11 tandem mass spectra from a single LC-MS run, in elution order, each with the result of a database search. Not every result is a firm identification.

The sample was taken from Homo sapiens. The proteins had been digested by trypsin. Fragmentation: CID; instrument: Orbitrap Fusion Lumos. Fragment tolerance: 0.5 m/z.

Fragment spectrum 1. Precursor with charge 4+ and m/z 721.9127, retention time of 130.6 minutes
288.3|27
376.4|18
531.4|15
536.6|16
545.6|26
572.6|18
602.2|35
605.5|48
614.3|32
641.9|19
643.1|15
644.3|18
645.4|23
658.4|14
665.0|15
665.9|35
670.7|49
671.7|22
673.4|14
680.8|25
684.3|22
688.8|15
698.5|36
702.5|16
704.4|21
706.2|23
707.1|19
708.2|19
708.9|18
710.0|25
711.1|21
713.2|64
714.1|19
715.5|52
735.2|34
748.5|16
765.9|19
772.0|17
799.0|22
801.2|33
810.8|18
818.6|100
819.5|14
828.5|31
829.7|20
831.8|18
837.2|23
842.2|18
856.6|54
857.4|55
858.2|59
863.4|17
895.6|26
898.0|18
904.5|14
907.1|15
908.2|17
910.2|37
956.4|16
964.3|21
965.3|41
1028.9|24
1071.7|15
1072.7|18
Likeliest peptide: [TMT6plex]-AMVLALQDVNMEHLEN[Deamidated]LK[TMT6plex]K[TMT6plex] [long shot] / [TMT6plex]-AMVLALQDVNMEHLENLK[TMT6plex]K[TMT6plex] isolated at M+1 [long shot] / [TMT6plex]-AMVLALQDVN[Deamidated]MEHLENLK[TMT6plex]K[TMT6plex] [long shot] / [TMT6plex]-AMVLALQ[Deamidated]DVNMEHLENLK[TMT6plex]K[TMT6plex] [long shot]
Annotated peaks for the first candidate: 376.4: y1 | 531.4: b3 | 572.6: y10(3+) | 605.5: y11(3+) | 644.3: b4 | 715.5: b5 or y2-18 | 801.2: y9(2+) | 818.6: y17(3+) | 828.5: b6 | 829.7: b6 M+1 | 858.2: y10(2+) | 898.0: b14(2+) | 965.3: y12(2+) | 1071.7: b8 | 1072.7: y5-18

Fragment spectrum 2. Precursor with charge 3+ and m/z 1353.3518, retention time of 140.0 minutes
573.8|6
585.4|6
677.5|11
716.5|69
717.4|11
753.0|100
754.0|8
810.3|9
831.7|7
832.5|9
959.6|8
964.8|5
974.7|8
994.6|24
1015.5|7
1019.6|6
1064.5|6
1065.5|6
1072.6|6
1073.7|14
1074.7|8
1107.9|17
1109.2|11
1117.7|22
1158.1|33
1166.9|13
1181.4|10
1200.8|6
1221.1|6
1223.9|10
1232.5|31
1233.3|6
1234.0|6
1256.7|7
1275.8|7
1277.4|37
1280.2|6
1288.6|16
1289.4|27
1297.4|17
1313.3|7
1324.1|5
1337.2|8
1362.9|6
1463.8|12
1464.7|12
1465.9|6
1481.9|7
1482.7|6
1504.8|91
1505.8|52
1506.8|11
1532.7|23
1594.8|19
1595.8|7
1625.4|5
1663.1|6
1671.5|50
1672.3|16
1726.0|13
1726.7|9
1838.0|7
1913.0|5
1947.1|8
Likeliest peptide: [TMT6plex]-YC[Carbamidomethyl]VRPNSGIIDPGSTVTVSVMLQPFDYDPNEK[TMT6plex] isolated at M+1 [very likely]
Chemical formula: C174[13C]8H284N42[15N]2O56S2 | Monoisotopic mass: 4056.0378 Da | Stretches of unproven order: Y1-R4, P5-N6, S7-D11, P12-V18, S19-V20, F25-D26, Y27-D28, P29-K32
Annotated peaks: 677.5: y9(2+) | 716.5: y4 | 717.4: y4 M+1 | 753.0: b11(2+) | 994.6: y6 | 1019.6: b6 | 1073.7: b18(2+) | 1158.1: b20-18(2+) or b20-17(2+) | 1166.9: b20(2+) | 1232.5: b21(2+) | 1256.7: y8 | 1277.4: y21(2+) | 1288.6: b22(2+) | 1463.8: y10-18 | 1464.7: y10-18 M+1 | 1481.9: y10 | 1482.7: y10 M+1 | 1504.8: b11 | 1505.8: b11 M+1 | 1532.7: b26(2+) | 1594.8: y11 | 1595.8: y11 M+1 | 1625.4: y28(2+) | 1671.5: b28(2+) | 1726.0: y12

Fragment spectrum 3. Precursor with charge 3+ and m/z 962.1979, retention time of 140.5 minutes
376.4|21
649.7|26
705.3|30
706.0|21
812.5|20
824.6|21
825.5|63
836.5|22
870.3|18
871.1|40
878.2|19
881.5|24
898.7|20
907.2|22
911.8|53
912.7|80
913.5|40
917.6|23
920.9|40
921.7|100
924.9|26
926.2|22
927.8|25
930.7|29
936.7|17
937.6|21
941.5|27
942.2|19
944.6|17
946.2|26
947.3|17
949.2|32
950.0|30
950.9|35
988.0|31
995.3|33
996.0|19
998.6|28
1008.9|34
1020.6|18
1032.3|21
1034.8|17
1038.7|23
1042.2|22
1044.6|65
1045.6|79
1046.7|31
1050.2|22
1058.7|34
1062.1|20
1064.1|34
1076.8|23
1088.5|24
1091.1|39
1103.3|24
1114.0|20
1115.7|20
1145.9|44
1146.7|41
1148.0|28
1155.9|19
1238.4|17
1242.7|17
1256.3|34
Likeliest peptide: no reliable match

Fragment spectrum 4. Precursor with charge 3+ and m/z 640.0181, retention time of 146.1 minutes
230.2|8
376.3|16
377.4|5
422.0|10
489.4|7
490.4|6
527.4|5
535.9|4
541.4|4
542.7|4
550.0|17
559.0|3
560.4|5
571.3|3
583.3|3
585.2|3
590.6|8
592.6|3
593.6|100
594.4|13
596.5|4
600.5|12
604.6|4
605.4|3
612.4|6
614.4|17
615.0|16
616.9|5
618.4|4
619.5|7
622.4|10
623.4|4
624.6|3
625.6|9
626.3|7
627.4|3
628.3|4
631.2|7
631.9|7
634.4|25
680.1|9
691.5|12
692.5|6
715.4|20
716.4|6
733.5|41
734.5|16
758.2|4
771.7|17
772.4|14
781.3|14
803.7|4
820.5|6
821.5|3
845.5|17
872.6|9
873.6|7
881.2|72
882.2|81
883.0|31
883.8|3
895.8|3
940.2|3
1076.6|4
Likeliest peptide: [TMT6plex]-FLQDTIEEMALK[TMT6plex] + a sodium ion in place of a proton (+21.982 Da) (site open) [very likely]
Annotated peaks: 376.3: y1 | 489.4: y2 | 550.0: b7(2+) | 560.4: y3 | 593.6: y8(2+) | 600.5: b3-18 | 614.4: b8(2+) | 618.4: b3 | 634.4: p-18(3+) | 680.1: b9(2+) | 691.5: y4 | 692.5: y4 M+1 | 733.5: b4 | 734.5: b4 M+1 | 771.7: y11(2+) | 820.5: y5 | 821.5: y5 M+1

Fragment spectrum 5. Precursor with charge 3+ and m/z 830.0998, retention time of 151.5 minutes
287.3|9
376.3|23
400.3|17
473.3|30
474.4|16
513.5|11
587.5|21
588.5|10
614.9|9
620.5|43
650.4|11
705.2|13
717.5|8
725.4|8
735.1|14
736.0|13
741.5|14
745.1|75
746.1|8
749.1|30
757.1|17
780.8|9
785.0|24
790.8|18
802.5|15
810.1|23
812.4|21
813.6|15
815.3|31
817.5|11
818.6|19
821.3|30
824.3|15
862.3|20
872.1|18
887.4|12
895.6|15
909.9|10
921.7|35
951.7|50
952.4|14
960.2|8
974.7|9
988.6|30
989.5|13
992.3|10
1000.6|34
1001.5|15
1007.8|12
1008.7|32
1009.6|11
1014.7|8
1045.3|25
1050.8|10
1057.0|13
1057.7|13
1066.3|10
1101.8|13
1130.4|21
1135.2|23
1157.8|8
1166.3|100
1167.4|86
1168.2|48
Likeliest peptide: [TMT6plex]-GIIWGEDTLMEYLENPK[TMT6plex], carrying a sodium ion in place of a proton (+21.982 Da) at an undetermined site [very likely]
Annotated peaks: 287.3: b1 | 376.3: y1 | 400.3: b2 | 473.3: y2 | 513.5: b3 | 587.5: y3 | 588.5: y3 M+1 | 745.1: y10(2+) | 749.1: b11(2+) | 802.5: y11(2+) | 824.3: p-18(3+) | 895.6: y13(2+) | 951.7: b14(2+) | 974.7: y6-18 | 988.6: y14(2+) | 1000.6: b7 | 1001.5: b7 M+1 | 1008.7: b15(2+) | 1045.3: y15(2+) | 1057.0: b16(2+) | 1101.8: y16(2+) or b8

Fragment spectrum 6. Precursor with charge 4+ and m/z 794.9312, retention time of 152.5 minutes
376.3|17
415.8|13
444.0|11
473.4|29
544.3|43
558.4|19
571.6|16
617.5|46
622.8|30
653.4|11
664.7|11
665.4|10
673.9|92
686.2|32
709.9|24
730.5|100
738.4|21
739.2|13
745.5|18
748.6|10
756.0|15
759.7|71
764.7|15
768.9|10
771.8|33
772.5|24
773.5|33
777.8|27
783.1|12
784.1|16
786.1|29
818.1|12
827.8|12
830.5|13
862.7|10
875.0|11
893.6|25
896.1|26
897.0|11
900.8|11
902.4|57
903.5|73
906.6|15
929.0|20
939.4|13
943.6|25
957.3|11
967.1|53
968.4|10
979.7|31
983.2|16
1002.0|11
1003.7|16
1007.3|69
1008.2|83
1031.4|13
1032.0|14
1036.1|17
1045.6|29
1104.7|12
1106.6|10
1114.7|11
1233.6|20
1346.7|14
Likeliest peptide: [TMT6plex]-ETAIELGYLTAEQFDEWVK[TMT6plex]PK[TMT6plex] with a sodium ion in place of a proton (+21.982 Da) (unlocalised) [very likely]
Annotated peaks: 376.3: y1 | 473.4: y2 | 558.4: y5(2+) | 764.7: y15(3+) | 771.8: b12(2+) | 773.5: b5 | 818.1: y9(2+) | 830.5: y3 | 893.6: y10(2+) | 929.0: y11(2+) | 943.6: b7 | 967.1: b15(2+) | 979.7: y12(2+) | 1031.4: b16(2+) | 1036.1: y13(2+) | 1106.6: b8

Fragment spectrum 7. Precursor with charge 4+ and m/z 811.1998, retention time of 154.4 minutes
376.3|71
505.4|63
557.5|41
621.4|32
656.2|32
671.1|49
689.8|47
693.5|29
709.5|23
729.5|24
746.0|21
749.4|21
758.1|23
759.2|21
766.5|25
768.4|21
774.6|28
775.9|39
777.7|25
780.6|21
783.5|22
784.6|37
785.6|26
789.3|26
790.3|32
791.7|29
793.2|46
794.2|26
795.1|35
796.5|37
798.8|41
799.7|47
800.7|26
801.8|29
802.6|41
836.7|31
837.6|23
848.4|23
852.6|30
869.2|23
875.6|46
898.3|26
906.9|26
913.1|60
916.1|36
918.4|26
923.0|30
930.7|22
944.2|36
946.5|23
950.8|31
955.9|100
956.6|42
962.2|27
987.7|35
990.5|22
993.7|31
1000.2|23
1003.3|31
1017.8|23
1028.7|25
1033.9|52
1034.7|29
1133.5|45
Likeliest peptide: [TMT6plex]-LLTGSLEAVQVQVDNLQNLQDDLEK[TMT6plex] isolated at M+1 [likely]
Annotated peaks: 376.3: y1 | 505.4: y2 | 557.5: b3 | 784.6: b13(2+) | 848.4: y5 | 955.9: b16(2+) | 1133.5: b19(2+)

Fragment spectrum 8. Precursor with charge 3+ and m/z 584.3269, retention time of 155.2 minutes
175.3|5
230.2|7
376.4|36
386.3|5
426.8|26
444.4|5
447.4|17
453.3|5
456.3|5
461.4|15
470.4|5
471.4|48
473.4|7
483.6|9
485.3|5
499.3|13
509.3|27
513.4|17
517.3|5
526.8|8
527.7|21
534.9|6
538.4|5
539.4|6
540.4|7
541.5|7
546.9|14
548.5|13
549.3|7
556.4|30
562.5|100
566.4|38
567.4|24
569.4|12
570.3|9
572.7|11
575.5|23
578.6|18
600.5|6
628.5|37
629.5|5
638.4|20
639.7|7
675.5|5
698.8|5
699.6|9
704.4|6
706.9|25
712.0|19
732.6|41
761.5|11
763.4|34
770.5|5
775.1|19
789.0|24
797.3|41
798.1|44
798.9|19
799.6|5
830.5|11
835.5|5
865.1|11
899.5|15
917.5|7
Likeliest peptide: [TMT6plex]-VGIEAAEMLLANLR + a sodium ion in place of a proton (+21.982 Da) (site open) [very likely]
Annotated peaks: 175.3: y1 | 386.3: b2 | 456.3: y4-17 | 461.4: b7(2+) | 471.4: a3 | 473.4: y4 | 499.3: b3 | 562.5: y10(2+) | 569.4: y5-17 | 578.6: p-18(3+) | 628.5: b4 | 629.5: b4 M+1 | 699.6: y6 or b5 | 712.0: y13(2+) | 732.6: b12(2+) | 770.5: b6 | 789.0: b13(2+) | 830.5: y7

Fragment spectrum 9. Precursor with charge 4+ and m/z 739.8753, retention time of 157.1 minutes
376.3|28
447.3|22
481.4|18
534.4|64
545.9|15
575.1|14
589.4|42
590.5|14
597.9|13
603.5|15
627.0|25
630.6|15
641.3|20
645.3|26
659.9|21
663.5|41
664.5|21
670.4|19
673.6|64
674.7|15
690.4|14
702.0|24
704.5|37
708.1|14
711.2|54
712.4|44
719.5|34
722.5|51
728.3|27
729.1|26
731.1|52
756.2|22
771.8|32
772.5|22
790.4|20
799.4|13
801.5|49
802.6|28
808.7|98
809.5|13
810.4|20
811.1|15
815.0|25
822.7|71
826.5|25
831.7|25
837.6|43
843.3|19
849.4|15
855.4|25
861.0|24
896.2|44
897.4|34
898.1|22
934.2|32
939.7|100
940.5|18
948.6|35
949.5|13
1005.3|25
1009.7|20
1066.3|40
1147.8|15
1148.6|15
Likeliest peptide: unassigned

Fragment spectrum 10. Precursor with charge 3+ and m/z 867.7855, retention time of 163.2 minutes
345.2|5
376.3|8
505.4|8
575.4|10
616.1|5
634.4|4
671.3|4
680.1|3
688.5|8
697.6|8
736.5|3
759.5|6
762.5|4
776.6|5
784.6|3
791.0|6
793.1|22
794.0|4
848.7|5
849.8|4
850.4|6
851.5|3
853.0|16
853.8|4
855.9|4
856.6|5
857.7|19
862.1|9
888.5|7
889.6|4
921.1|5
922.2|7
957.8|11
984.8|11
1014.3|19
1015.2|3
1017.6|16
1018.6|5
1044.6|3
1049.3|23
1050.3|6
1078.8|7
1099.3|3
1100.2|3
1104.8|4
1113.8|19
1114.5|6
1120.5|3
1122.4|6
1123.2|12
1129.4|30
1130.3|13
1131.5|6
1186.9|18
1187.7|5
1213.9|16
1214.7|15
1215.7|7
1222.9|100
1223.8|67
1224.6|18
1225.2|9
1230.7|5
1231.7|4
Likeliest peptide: no reliable match

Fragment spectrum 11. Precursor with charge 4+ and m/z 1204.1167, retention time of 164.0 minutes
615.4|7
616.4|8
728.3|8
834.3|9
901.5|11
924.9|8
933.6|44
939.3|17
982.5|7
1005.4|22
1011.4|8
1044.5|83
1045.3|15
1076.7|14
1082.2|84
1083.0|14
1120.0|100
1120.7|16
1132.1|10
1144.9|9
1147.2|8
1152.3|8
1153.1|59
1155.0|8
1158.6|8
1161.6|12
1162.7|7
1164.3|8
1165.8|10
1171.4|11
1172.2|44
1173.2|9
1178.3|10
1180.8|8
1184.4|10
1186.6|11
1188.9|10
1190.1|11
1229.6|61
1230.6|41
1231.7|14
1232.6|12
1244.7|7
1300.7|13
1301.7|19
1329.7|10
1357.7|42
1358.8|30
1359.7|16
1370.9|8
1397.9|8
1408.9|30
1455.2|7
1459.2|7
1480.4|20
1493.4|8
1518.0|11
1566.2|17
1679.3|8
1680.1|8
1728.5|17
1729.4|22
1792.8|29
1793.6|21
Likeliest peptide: [TMT6plex]-GDQ[Deamidated]IGSYFGSVLC[Carbamidomethyl]SVDVDK[TMT6plex]DTITDVLLVGAPMYM[Oxidation]SDLK[TMT6plex] [toss-up] / [TMT6plex]-GDQ[Deamidated]IGSYFGSVLC[Carbamidomethyl]SVDVDK[TMT6plex]DTITDVLLVGAPM[Oxidation]YMSDLK[TMT6plex] [long shot]
These differ only in where the modification sits.
Annotated peaks for the first candidate: 615.4: y8(2+) | 616.4: a4 | 1005.4: y23(3+) | 1120.7: y26(3+) | 1155.0: y19-18(2+) | 1158.6: y27(3+) | 1164.3: y19(2+) | 1229.6: y8 | 1230.6: y8 M+1 | 1300.7: y9 | 1301.7: b20(2+) | 1357.7: y10 | 1358.8: y10 M+1 | 1408.9: b22(2+) | 1459.2: b23(2+) | 1566.2: b25(2+) | 1679.3: b27(2+) | 1792.8: b30(2+)